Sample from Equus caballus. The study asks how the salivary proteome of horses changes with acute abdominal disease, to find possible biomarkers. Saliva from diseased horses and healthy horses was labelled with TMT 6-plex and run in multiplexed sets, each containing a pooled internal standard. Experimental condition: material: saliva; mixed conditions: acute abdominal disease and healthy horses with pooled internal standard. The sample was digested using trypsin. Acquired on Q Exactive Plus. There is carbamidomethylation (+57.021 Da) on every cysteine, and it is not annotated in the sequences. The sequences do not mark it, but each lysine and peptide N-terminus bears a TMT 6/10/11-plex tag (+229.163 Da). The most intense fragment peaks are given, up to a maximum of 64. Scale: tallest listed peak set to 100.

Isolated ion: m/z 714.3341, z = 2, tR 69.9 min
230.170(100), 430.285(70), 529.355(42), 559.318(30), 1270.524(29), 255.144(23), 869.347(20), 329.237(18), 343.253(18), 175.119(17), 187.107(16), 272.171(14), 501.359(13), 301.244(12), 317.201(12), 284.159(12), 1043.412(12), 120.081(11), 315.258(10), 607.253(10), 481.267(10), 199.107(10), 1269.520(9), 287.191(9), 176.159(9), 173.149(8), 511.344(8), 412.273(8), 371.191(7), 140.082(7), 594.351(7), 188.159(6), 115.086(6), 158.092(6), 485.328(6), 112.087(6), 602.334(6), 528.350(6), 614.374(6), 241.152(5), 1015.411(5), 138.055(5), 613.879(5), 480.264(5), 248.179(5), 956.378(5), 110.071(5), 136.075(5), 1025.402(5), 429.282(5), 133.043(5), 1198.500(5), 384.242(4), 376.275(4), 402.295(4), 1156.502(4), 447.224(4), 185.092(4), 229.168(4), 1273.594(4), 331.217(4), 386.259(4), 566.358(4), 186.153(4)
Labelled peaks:
175.119	y(1)
272.171	y(2)
559.318	y(5)
287.191	b(1)
447.224	b(2)
607.253	b(3)
869.347	b(5)
956.378	b(6)
1043.412	b(7)
1156.502	b(8)
158.092	y(1)-17
255.144	y(2)-17
1025.402	b(7)-18
1015.411	a(7)
112.087	immonium R-17
120.081	immonium F
133.043	immonium C(cam)
230.170	whole tag
Possible sequences:
#1 GCCFDSSIPR (99%)
Modifications: only the fixed ones
Chemical formula: C56[13C]4H95N16[15N]O19S2
Monoisotopic mass: 1426.6536 Da
Error: +0.0 ppm
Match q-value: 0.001
Taxon: Equus caballus
Precursor neutral mass: 1426.654 Da
Order taken from the database: F4-D5